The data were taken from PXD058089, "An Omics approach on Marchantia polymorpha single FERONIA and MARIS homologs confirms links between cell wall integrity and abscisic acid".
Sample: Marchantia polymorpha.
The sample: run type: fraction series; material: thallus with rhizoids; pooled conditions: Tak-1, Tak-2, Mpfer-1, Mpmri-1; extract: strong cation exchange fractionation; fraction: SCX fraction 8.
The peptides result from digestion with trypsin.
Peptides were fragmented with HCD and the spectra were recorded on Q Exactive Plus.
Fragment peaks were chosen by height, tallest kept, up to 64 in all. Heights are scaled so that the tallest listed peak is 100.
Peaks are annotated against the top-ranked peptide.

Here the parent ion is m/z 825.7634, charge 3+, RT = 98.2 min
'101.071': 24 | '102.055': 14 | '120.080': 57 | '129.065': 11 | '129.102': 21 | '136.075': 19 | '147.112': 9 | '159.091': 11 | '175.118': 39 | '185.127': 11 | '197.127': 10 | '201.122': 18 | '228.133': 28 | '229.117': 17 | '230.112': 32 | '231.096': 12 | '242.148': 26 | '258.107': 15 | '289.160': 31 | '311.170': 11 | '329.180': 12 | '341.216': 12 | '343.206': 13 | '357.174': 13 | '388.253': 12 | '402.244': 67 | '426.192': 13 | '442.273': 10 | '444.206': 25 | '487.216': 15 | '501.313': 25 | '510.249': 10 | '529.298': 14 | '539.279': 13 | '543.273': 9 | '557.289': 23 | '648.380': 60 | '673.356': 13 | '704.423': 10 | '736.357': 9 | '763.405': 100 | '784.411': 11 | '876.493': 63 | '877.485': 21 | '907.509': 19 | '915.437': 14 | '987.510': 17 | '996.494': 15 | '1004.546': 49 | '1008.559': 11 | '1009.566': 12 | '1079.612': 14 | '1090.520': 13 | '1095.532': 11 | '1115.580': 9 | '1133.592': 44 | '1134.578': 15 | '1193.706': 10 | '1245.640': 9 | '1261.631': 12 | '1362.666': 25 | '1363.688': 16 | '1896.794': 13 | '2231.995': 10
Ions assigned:
175.118,y1 +R
289.160,y2 +N
402.244,y3 +L
501.313,y4 +V
648.380,y5 +F
763.405,y6 +D
876.493,y7 +L
1004.546,y8 +Q
1133.592,y9 +E
129.065,b2 +GA
242.148,b3 +I
357.174,b4 +D
444.206,b5 +S
557.289,b6 +L
784.411,b9 +GGL
987.510,y8-NH3
1115.580,y9-H2O
426.192,b5-H2O
539.279,b6-H2O
996.494,b11-H2O
101.071,a2
329.180,a4
529.298,a6
185.127,int. AI
201.122,int. SL
228.133,int. LN
229.117,int. ID
230.112,int. TQ
231.096,int. TE
258.107,int. QE
341.216,int. LGGL
102.055,imm(E)
120.080,imm(F)
Best match: GAIDSLGGLTEVTQEQLDFVLNR (firm)
Chemical formula: C107H175N29O38
Calculated mass: 2474.2653 Da
Bonds covered: 15 of 22